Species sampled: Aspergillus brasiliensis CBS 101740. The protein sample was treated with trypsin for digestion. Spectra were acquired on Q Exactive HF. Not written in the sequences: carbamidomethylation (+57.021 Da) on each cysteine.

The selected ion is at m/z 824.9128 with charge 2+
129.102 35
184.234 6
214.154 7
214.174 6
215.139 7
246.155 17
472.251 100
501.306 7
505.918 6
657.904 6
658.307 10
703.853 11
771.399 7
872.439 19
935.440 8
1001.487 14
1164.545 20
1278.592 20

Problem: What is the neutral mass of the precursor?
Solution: The value is 1647.811 Da, the product of (m/z − 1.00728) and 2.

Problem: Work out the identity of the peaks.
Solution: 246.155 y2 +AR; 472.251 y4 +PE; 658.307 y6 +AD; 771.399 y7 +L; 872.439 y8 +T; 1001.487 y9 +E; 1164.545 y10 +Y; 1278.592 y11 +N; 703.853 y12^2+ +K; 215.139 a2

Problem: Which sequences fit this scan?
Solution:
1) LEKNYETLADPEAR	99%